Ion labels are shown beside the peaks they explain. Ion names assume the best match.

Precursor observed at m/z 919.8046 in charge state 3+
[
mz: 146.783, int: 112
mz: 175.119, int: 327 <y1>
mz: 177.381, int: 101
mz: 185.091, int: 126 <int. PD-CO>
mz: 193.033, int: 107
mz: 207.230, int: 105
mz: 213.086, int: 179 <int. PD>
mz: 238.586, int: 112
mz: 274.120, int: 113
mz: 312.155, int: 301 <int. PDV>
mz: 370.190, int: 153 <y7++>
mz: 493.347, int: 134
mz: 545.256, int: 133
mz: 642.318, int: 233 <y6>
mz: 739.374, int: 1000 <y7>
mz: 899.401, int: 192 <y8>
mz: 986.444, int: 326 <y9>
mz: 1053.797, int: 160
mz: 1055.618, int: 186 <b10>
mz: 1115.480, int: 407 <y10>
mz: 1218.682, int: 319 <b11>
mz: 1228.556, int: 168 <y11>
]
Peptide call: KPAFLVQGTLYPDVIESC(+57.02)PPPGTDR [90%]
Mods: carbamidomethylation on C18
Cleavages seen: 9 of 24
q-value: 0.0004

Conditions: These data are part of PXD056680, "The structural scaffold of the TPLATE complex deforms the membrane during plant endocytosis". Species sampled: Arabidopsis thaliana. Digestion protease: trypsin.